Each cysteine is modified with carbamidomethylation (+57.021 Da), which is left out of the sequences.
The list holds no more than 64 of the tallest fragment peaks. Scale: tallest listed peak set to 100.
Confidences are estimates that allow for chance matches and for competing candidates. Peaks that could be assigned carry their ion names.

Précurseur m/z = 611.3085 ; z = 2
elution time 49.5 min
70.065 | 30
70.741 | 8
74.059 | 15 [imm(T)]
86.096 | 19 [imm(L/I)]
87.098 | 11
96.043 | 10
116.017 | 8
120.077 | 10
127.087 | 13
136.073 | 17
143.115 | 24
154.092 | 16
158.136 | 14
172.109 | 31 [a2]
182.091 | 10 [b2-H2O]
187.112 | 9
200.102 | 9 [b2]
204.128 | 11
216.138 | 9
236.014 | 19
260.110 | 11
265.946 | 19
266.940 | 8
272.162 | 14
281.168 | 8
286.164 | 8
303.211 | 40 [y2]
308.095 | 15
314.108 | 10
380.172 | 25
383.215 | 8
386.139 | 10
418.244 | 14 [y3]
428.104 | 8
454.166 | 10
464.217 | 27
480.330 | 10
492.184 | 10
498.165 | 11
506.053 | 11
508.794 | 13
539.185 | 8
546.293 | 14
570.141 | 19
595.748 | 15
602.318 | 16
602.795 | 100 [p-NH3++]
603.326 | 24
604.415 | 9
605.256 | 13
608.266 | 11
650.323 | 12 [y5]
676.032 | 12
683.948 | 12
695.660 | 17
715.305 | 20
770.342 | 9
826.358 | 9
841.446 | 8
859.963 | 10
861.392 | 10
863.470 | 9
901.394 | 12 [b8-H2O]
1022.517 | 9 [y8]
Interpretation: QAMQLMTDKR 0.40
Neutral mass: 1220.602 Da

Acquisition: The sample derives from Morus alba. Recorded for this sample: material: suspension culture cells; extract: total protein, phenol extraction, tryptic digest; time: 24 h. Protease used: trypsin. Acquisition details: instrument 6550 iFunnel Q-TOF LC/MS, fragmentation CID.